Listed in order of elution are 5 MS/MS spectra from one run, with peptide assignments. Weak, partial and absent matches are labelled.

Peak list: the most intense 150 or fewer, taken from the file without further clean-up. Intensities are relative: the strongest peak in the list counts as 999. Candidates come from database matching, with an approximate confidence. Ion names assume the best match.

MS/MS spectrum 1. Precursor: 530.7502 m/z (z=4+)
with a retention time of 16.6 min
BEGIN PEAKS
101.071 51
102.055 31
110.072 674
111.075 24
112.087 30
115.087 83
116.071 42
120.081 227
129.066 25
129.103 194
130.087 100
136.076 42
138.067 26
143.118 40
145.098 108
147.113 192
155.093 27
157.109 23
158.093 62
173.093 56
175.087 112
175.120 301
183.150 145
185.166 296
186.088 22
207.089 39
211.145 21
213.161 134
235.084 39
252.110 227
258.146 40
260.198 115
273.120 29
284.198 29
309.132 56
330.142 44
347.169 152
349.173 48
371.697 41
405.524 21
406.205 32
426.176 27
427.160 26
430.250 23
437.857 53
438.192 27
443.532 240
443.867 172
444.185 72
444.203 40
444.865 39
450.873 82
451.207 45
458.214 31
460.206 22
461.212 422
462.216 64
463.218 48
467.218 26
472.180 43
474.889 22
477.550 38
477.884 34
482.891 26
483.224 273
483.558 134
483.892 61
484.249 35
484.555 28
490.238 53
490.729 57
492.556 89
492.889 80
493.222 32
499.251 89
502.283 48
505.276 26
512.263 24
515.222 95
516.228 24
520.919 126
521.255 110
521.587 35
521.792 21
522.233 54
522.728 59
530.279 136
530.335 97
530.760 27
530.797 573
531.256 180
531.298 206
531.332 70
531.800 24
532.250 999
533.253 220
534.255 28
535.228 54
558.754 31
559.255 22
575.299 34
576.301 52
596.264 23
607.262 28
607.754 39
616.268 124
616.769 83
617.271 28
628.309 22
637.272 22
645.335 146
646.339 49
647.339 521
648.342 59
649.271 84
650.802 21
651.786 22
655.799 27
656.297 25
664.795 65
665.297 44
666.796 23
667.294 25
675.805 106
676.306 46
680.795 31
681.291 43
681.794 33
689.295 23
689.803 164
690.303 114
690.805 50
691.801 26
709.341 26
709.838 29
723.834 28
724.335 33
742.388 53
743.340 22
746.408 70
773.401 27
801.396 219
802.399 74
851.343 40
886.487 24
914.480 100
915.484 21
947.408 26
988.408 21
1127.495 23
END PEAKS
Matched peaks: 175.12: y1 +R, 347.17: y3 +GD, 461.21: y4 +N, 645.34: y6 +IA, 742.39: y7 +P, 371.70: y7++, 252.11: b2 +HN, 309.13: b3 +G, 535.23: b5 +PE, 649.27: b6 +N, 851.34: b7 +W(ox), 426.18: b7++, 988.41: b8 +H, 330.14: b8+++, 558.75: b9++ +K, 616.27: b10++ +D, 689.80: b11++ +F, 460.21: b11+++, 492.56: b12+++ +P, 157.11: y1-H2O, 158.09: y1-NH3, 273.12: y2-NH3, 444.19: y4-NH3, 515.22: y5-NH3, 628.31: y6-NH3, 235.08: b2-NH3, 607.26: b10-H2O++, 607.75: b10-NH3++, 680.80: b11-H2O++, 681.29: b11-NH3++, 102.06: imm. E, 110.07: imm. H, 112.09: imm. R-NH3, 120.08: imm. F, 111.08: imm. H isotope, 462.22: y4 isotope, 492.89: b12+++ isotope, 493.22: b12+++ 2nd isotope, 516.23: y5-NH3 isotope, 559.26: b9++ isotope, 616.77: b10++ isotope, 617.27: b10++ 2nd isotope, 646.34: y6 isotope, 681.79: b11-NH3++ isotope, 690.30: b11++ isotope, 690.81: b11++ 2nd isotope
Top candidate: HNGPENW(ox)HKDFPIANGDR
Conf.: good, 90%
Modifications: oxidation on W7

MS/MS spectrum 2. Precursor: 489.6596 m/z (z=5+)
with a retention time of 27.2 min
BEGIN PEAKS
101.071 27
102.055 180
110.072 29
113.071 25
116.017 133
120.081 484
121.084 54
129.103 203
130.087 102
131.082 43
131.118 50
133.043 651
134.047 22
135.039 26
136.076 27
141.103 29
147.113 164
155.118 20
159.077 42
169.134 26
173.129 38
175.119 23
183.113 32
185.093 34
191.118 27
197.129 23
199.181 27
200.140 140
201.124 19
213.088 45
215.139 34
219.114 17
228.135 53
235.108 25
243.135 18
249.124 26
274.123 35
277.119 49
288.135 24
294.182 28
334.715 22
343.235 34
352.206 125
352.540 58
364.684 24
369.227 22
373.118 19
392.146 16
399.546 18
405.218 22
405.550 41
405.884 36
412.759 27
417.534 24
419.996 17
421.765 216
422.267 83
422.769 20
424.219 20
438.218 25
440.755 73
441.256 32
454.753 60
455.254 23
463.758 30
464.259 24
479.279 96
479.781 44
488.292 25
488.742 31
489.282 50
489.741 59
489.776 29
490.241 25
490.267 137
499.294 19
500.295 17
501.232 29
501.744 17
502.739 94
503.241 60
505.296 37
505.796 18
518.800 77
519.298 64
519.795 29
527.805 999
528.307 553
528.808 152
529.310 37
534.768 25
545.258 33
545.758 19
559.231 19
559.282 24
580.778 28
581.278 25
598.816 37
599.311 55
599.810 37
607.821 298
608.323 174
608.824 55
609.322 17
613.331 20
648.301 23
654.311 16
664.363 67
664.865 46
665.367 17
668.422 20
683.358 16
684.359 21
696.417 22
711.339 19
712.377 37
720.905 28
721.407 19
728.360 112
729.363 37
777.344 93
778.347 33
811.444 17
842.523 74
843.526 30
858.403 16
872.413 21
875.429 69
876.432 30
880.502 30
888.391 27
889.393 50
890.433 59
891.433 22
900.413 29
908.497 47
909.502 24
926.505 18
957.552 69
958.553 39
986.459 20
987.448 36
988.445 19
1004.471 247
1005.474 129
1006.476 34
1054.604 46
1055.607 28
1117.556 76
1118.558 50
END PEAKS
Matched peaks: 147.11: y1 +K, 343.24: y3 +PV, 842.52: y7, 421.77: y7++, 957.55: y8 +D, 479.28: y8++, 1054.60: y9 +P, 527.81: y9++, 352.21: y9+++, 607.82: y10++ +C(cam), 405.55: y10+++, 664.36: y11++ +L, 720.91: y12++ +L, 228.14: b2 +NL, 613.33: b5 +KQE, 728.36: b6 +D, 364.68: b6++, 875.43: b7 +F, 438.22: b7++, 1004.47: b8 +E, 502.74: b8++, 1117.56: b9 +L, 559.28: b9++, 129.10: y1-H2O, 130.09: y1-NH3, 412.76: y7-H2O++, 518.80: y9-H2O++, 598.82: y10-H2O++, 599.31: y10-NH3++, 711.34: b6-NH3, 858.40: b7-NH3, 986.46: b8-H2O, 987.45: b8-NH3, 200.14: a2, 131.08: internal GT-CO, 159.08: internal GT, 169.13: internal PV-CO, 185.09: internal PD-CO, 197.13: internal PV, 213.09: internal PD, 215.14: internal EL-CO, 243.14: internal EL, 249.12: internal FE-CO, 274.12: internal LC(cam), 277.12: internal FE, 373.12: internal C(cam)PD, 392.15: internal EDF, 500.30: internal GTRK(cam), 501.23: internal KQED, 712.38: internal PDGTRK(cam), 101.07: imm. Q, 102.06: imm. E, 120.08: imm. F, 133.04: imm. C(cam), 121.08: imm. F isotope, 134.05: imm. C(cam) isotope, 352.54: y9+++ isotope, 405.88: y10+++ isotope, 422.27: y7++ isotope, 422.77: y7++ 2nd isotope, 479.78: y8++ isotope, 503.24: b8++ isotope, 519.30: y9-H2O++ isotope, 519.80: y9-H2O++ 2nd isotope, 528.31: y9++ isotope, 528.81: y9++ 2nd isotope, 529.31: y9++ 3rd isotope, 599.81: y10-NH3++ isotope, 608.32: y10++ isotope, 608.82: y10++ 2nd isotope, 609.32: y10++ 3rd isotope, 664.87: y11++ isotope, 665.37: y11++ 2nd isotope, 721.41: y12++ isotope, 729.36: b6 isotope, 843.53: y7 isotope, 876.43: b7 isotope, 958.55: y8 isotope, 988.45: b8-NH3 isotope, 1005.47: b8 isotope, 1006.48: b8 2nd isotope, 1055.61: y9 isotope, 1118.56: b9 isotope
Top candidate: NLKQEDFELLC(cam)PDGTRK(cam)PVK
Conf.: fair, 70%

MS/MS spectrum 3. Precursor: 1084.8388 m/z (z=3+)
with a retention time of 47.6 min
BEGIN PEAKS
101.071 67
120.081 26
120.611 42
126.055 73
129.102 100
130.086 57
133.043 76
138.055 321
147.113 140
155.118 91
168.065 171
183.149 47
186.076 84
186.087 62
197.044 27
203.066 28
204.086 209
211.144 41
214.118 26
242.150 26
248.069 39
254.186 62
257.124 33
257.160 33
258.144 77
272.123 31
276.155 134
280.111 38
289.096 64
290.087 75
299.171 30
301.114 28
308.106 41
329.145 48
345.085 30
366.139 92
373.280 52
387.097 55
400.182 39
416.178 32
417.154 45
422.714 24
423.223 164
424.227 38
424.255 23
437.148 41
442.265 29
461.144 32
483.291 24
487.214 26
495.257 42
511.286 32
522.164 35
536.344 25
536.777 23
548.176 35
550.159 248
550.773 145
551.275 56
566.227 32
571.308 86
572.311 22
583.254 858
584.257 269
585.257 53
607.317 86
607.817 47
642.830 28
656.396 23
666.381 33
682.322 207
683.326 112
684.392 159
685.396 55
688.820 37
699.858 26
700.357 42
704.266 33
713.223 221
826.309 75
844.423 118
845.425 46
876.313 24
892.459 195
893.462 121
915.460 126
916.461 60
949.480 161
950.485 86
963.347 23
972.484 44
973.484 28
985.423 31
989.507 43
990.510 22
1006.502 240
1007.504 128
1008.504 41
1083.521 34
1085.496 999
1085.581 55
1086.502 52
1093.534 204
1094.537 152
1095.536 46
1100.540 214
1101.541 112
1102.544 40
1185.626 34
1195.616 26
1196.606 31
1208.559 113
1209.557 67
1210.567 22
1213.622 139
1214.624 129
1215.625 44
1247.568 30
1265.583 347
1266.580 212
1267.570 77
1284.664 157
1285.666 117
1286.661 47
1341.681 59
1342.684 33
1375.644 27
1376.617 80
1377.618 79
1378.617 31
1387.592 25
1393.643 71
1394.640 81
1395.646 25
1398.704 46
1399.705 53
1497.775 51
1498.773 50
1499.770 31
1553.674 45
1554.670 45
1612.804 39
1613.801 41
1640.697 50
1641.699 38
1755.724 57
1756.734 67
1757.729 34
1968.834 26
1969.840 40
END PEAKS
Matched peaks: 147.11: y1 +K, 276.16: y2 +E, 423.22: y3 +F, 583.25: y4 +C(cam), 682.32: y5 +V, 892.46: y7 +PL, 949.48: y8 +G, 1006.50: y9 +G, 1093.53: y10 +S, 1208.56: y11 +D, 1265.58: y12 +G, 1393.64: y13 +Q, 1553.67: y14 +C(cam), 1640.70: y15 +S, 1755.72: y16 +D, 1968.83: y19 +GGV, 254.19: b2 +(+26)-VK, 442.27: b4 +ST, 571.31: b5 +E, 684.39: b6 +L, 844.42: b7 +C(cam), 422.71: b7++, 915.46: b8 +A, 972.48: b9 +G, 1100.54: b10 +Q, 550.77: b10++, 1213.62: b11 +L, 607.32: b11++, 1284.66: b12 +A, 642.83: b12++, 1341.68: b13 +G, 1398.70: b14 +G, 699.86: b14++, 1497.78: b15 +V, 1612.80: b16 +D, 129.10: y1-H2O, 130.09: y1-NH3, 258.14: y2-H2O, 566.23: y4-NH3, 1247.57: y12-H2O, 1376.62: y13-NH3, 424.26: b4-H2O, 666.38: b6-H2O, 1195.62: b11-H2O, 1196.61: b11-NH3, 656.40: a6, 1185.63: a11, 183.15: internal PL-CO, 186.09: internal GQ, 203.07: internal DS, 211.14: internal PL, 214.12: internal GGV, 242.15: internal QL, 248.07: internal SC(cam), 257.12: internal AGQ, 272.12: internal GVD, 280.11: internal C(cam)F-CO, 289.10: internal C(cam)Q, 299.17: internal GQL, 301.11: internal QGD, 308.11: internal C(cam)F, 329.15: internal GGVD, 417.15: internal C(cam)AGQ, 437.15: internal C(cam)FE, 461.14: internal C(cam)QGD, 101.07: imm. Q, 120.08: imm. F, 133.04: imm. C(cam), 424.23: y3 isotope, 551.28: b10++ isotope, 572.31: b5 isotope, 584.26: y4 isotope, 585.26: y4 2nd isotope, 607.82: b11++ isotope, 683.33: y5 isotope, 685.40: b6 isotope, 700.36: b14++ isotope, 845.43: b7 isotope, 893.46: y7 isotope, 916.46: b8 isotope, 950.49: y8 isotope, 973.48: b9 isotope, 1007.50: y9 isotope, 1008.50: y9 2nd isotope, 1094.54: y10 isotope, 1095.54: y10 2nd isotope, 1101.54: b10 isotope, 1102.54: b10 2nd isotope, 1209.56: y11 isotope, 1210.57: y11 2nd isotope, 1214.62: b11 isotope, 1215.63: b11 2nd isotope, 1266.58: y12 isotope, 1285.67: b12 isotope, 1286.66: b12 2nd isotope, 1342.68: b13 isotope, 1377.62: y13-NH3 isotope, 1378.62: y13-NH3 2nd isotope, 1394.64: y13 isotope, 1395.65: y13 2nd isotope, 1399.71: b14 isotope, 1498.77: b15 isotope, 1499.77: b15 2nd isotope, 1554.67: y14 isotope, 1613.80: b16 isotope, 1641.70: y15 isotope, 1756.73: y16 isotope, 1757.73: y16 2nd isotope, 1969.84: y19 isotope
Top candidate: (+26)-VKSTELC(cam)AGQLAGGVDSC(cam)QGDSGGPLVC(cam)FEK
Conf.: tentative, 60%

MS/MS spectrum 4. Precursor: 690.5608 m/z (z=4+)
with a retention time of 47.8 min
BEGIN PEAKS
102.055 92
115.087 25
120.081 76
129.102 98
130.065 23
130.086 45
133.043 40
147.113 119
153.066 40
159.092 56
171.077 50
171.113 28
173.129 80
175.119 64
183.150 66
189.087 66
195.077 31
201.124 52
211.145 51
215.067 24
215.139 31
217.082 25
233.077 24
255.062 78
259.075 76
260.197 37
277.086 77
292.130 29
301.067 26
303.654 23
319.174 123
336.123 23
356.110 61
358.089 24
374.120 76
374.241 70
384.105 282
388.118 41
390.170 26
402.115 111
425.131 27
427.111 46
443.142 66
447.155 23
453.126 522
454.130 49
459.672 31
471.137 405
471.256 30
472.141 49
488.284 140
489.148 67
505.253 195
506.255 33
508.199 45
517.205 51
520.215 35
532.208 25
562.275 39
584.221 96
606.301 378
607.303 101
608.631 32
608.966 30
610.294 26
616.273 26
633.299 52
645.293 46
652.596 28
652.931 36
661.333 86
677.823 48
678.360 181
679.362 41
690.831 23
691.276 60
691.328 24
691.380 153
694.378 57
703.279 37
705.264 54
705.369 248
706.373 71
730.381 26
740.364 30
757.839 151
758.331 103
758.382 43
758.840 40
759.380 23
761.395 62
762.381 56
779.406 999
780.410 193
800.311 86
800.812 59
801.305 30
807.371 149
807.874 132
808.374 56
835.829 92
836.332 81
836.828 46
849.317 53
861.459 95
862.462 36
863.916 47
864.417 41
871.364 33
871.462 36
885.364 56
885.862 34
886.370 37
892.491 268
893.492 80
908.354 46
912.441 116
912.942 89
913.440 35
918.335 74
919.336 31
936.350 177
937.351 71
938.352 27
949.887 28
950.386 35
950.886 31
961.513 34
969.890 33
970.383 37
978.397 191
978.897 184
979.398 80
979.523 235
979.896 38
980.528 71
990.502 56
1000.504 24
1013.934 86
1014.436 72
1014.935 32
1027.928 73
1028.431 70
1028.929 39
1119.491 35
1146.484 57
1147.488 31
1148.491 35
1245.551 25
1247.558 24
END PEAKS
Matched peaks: 175.12: y1 +R, 319.17: y3 +GS, 505.25: y4 +W, 606.30: y5 +T, 303.65: y5++, 705.37: y6 +V, 861.46: y8 +GV, 990.50: y9 +E, 677.82: y13++, 757.84: y14++ +C(cam), 807.37: y15++ +V, 863.92: y16++ +L, 912.44: y17++ +P, 217.08: b2 +DT, 705.26: b6, 849.32: b8 +SG, 936.35: b9 +S, 517.21: b10++ +P, 1146.48: b11 +L, 1245.55: b12 +V, 800.31: b15++ +C(cam)GD(na), 835.83: b16++ +A, 885.36: b17++ +V, 949.89: b18++ +E, 978.40: b19++ +G, 1027.93: b20++ +V, 918.34: b9-H2O, 459.67: b9-H2O++, 508.20: b10-H2O++, 969.89: b19-NH3++, 189.09: a2, 908.35: a9, 102.06: imm. E, 133.04: imm. C(cam), 159.09: imm. W, 506.26: y4 isotope, 607.30: y5 isotope, 706.37: y6 isotope, 800.81: b15++ isotope, 807.87: y15++ isotope, 808.37: y15++ 2nd isotope, 836.33: b16++ isotope, 836.83: b16++ 2nd isotope, 862.46: y8 isotope, 864.42: y16++ isotope, 885.86: b17++ isotope, 886.37: b17++ 2nd isotope, 912.94: y17++ isotope, 913.44: y17++ 2nd isotope, 919.34: b9-H2O isotope, 937.35: b9 isotope, 938.35: b9 2nd isotope, 950.39: b18++ isotope, 950.89: b18++ 2nd isotope, 978.90: b19++ isotope, 979.40: b19++ 2nd isotope, 979.90: b19++ 3rd isotope, 1028.43: b20++ isotope, 1028.93: b20++ 2nd isotope, 1147.49: b11 isotope, 1148.49: b11 2nd isotope
Top candidate: DTC(cam)RGDSGSPLVC(cam)GDAVEGVVTWGSR + a sodium ion in place of a proton (+21.982 Da) (site open)
Conf.: good, 90%
Protein match: Complement factor D (Cfd, P03953)

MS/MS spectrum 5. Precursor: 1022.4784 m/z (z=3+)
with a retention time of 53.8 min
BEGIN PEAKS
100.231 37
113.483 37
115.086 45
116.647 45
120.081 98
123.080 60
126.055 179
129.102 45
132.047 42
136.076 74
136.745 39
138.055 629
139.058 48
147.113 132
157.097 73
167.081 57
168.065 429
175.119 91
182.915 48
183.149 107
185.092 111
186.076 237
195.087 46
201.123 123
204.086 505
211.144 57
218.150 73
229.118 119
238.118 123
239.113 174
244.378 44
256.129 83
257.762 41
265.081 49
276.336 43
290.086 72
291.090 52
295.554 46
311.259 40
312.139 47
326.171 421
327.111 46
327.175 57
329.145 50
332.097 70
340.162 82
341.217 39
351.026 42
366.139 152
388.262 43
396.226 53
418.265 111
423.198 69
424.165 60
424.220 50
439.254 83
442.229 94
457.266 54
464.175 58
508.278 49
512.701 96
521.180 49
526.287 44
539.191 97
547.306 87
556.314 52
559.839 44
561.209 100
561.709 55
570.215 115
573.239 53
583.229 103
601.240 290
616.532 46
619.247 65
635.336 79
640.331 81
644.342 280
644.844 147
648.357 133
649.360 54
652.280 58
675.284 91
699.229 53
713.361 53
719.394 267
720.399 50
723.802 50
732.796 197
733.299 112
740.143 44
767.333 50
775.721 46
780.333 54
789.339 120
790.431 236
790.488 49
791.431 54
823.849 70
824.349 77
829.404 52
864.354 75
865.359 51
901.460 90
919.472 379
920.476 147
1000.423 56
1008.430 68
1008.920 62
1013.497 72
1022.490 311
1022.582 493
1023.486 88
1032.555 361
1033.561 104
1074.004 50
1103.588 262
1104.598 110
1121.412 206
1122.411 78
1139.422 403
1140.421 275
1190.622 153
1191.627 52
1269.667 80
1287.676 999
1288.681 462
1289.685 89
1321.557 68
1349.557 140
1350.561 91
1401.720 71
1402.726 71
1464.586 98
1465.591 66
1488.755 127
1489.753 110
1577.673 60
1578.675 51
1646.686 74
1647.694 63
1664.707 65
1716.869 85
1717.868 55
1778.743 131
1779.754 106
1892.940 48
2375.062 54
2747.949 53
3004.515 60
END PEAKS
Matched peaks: 147.11: y1 +K, 218.15: y2 +A, 418.27: y4 +SL, 547.31: y5 +E, 648.36: y6 +T, 719.39: y7 +A, 790.43: y8 +A, 919.47: y9 +E, 1032.56: y10 +L, 1103.59: y11 +A, 1190.62: y12 +S, 1287.68: y13 +P, 644.34: y13++, 1401.72: y14 +N, 1488.76: y15 +S, 1716.87: y17 +DL, 239.11: b2 +TH, 340.16: b3 +T, 601.24: b5 +TC(cam), 1139.42: b10, 570.22: b10++, 1349.56: b12 +PI, 675.28: b12++, 1464.59: b13 +D, 732.80: b13++, 1577.67: b14 +L, 789.34: b14++, 1664.71: b15 +S, 1778.74: b16 +N, 129.10: y1-H2O, 201.12: y2-NH3, 901.46: y9-H2O, 1269.67: y13-H2O, 635.34: y13-H2O++, 423.20: b4-H2O, 583.23: b5-H2O, 1121.41: b10-H2O, 561.21: b10-H2O++, 780.33: b14-H2O++, 1646.69: b15-H2O, 823.85: b15-H2O++, 1008.43: b19-H2O++, 1321.56: a12, 157.10: internal PS-CO, 167.08: internal PS-H2O, 183.15: internal PI-CO, 185.09: internal PS, 211.14: internal PI, 229.12: internal ID, 238.12: internal PSA-H2O, 256.13: internal PSA, 326.17: internal PID, 439.25: internal PIDL, 526.29: internal PIDLS, 539.19: internal PD(-h2o)C(cam)PS, 640.33: internal PIDLSN, 327.18: internal PID isotope, 561.71: b10-H2O++ isotope, 644.84: y13++ isotope, 649.36: y6 isotope, 720.40: y7 isotope, 733.30: b13++ isotope, 791.43: y8 isotope, 824.35: b15-H2O++ isotope, 920.48: y9 isotope, 1033.56: y10 isotope, 1104.60: y11 isotope, 1122.41: b10-H2O isotope, 1140.42: b10 isotope, 1191.63: y12 isotope, 1288.68: y13 isotope, 1289.69: y13 2nd isotope, 1350.56: b12 isotope, 1402.73: y14 isotope, 1465.59: b13 isotope, 1489.75: y15 isotope, 1578.68: b14 isotope, 1647.69: b15-H2O isotope, 1717.87: y17 isotope, 1779.75: b16 isotope
Top candidate: THTTC(cam)PD(-h2o)C(cam)PSPIDLSNPSALEAATESLAK
Conf.: tentative, 60%
Next best: THTTC(cam)PDC(cam)PS(-h2o)PIDLSNPSALEAATESLAK (speculative, 30%)
Too few site-determining ions to place the modification firmly.
Protein match: Fetuin-B (Fetub, Q9QXC1)

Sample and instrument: Sample from Mus musculus. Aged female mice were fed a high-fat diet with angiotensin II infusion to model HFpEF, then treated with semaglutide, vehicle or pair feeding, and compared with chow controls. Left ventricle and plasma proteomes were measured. The sample: material: blood plasma. For digestion, trypsin was used. The method of fragmentation was HCD.